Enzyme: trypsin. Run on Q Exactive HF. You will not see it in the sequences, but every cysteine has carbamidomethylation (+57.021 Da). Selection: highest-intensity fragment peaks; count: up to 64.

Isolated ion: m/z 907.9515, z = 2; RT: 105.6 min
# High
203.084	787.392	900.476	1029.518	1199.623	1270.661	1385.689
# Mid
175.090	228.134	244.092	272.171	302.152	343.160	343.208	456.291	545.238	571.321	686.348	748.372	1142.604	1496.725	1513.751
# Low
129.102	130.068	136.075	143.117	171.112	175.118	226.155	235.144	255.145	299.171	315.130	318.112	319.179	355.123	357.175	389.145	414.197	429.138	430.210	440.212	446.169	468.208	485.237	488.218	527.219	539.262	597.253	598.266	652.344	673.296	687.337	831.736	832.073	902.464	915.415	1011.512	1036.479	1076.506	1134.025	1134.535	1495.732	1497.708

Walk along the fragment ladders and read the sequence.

The neutral mass calculated from the precursor m/z 907.9515 and charge 2+ is 1813.888 Da.

y series, read from the C-terminus, beginning at water plus a proton (19.018):
y1 175.118: +156.100 = R
y2 272.171: +97.053 = P
y3 343.208: +71.037 = A
y4 456.291: +113.083 = L/I
y5 571.321: +115.030 = D
y6 686.348: +115.027 = D
y7 787.392: +101.044 = T
y8 900.476: +113.084 = L/I
y9 1029.518: +129.042 = E
y10 1142.604: +113.086 = L/I
y11 1199.623: +57.019 = G
y12 1270.661: +71.038 = A
y13 1385.689: +115.028 = D
y14 1513.751: +128.062 = Q
Step from the last y ion to MH+: 301.14 = a stretch of undetermined residues

b series (read from the N-terminus; start 1.007, a proton):
b2 203.084: +202.077 = a gap (could be A + M, or D + S, or T + T, in either order)
b3 302.152: +99.068 = V
b4 430.210: +128.058 = Q
b5 545.238: +115.028 = D
b? 673.296: +128.058 = a gap (could be Q, or A + G, in either order)
b? 915.415: +242.119 = a gap (could be E + L/I, or K + N, or N + Q, in either order)

Partial sequence: <202.077>VQDAGLELTDDLAPR. Read L as L or I.

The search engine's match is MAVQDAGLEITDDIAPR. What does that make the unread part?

Gap 202.077 -> MA (202.078)
Its calculated mass is 1813.888 Da, and the precursor gives 1813.888.

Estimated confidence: 99%
Labelled peaks: y1 = 175.118, y2 = 272.171, y3 = 343.208, y4 = 456.291, y5 = 571.321, y6 = 686.348, y7 = 787.392, y8 = 900.476, y9 = 1029.518, y10 = 1142.604, y11 = 1199.623, y12 = 1270.661, y13 = 1385.689, y14 = 1513.751, b2 = 203.084, b3 = 302.152, b4 = 430.210, b5 = 545.238, b7 = 673.296, b9 = 915.415, y2-NH3 = 255.145, y9-H2O = 1011.512, y14-H2O = 1495.732, y14-NH3 = 1496.725, y14-H2O^2 = 748.372, b6-H2O = 598.266, a2 = 175.090, int(AV-CO) = 143.117, int(AV) = 171.112, int(VQ) = 228.134, int(QD) = 244.092, int(AVQ) = 299.171, int(QDA) = 315.130, int(VQD) = 343.160, int(DAGL) = 357.175, int(AVQD) = 414.197